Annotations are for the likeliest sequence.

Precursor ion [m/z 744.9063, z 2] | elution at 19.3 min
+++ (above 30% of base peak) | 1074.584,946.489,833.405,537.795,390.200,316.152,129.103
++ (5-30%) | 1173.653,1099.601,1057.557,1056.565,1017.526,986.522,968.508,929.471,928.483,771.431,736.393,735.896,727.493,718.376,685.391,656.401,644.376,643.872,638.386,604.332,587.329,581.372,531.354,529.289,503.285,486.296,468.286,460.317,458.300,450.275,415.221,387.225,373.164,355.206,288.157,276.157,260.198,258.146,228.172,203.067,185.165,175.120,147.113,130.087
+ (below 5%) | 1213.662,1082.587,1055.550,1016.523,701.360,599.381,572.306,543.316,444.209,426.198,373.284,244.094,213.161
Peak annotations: 147.11 (y1 +K), 276.16 (y2 +E), 390.20 (y3 +N), 503.29 (y4 +I), 604.33 (y5 +T), 718.38 (y6 +N), 833.41 (y7 +D), 946.49 (y8 +L), 1074.58 (y9 +K), 537.80 (y9^2), 1173.65 (y10 +V), 587.33 (y10^2), 643.87 (y11^2 +I), 203.07 (b2 +SD), 316.15 (b3 +I), 415.22 (b4 +V), 543.32 (b5 +K), 656.40 (b6 +L), 771.43 (b7 +D), 986.52 (b9 +NT), 1099.60 (b10 +I), 129.10 (y1-H2O), 130.09 (y1-NH3), 258.15 (y2-H2O), 928.48 (y8-H2O), 1056.57 (y9-H2O), 1057.56 (y9-NH3), 638.39 (b6-H2O), 968.51 (b9-H2O), 1082.59 (b10-NH3), 288.16 (a3), 387.23 (a4), 735.90 (parent-H2O^2), 736.39 (parent-NH3^2), 185.17 (internal IV-CO), 213.16 (internal IV), 228.17 (internal VK), 244.09 (internal NE), 444.21 (internal LDNT), 644.38 (y11^2 iso1)
Candidate: SDIVKLDNTINEK 0.99
Modified residues: none | Calculated monoisotopic mass: 1487.7831 Da | Intensity explained: 84% | Backbone bonds with an ion: 11 of 12 | From protein: Large ribosomal subunit protein eL31 (rpl31e, Q6M155) | Protein positions: 41-53 | Species: Methanococcus maripaludis | Precursor neutral mass: 1487.798 Da | Order not fixed by the main ion series: S1-D2

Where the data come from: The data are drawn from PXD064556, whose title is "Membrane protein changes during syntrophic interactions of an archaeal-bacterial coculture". Species in the dataset: Nitratidesulfovibrio vulgaris str. Hildenborough and Methanococcus maripaludis S2. Sample details: material: whole cells; medium: CCMA medium, anaerobic, 37 °C; time: stationary phase. Digestion: trypsin. The instrument was Orbitrap Exploris 480, and the fragmentation method was HCD.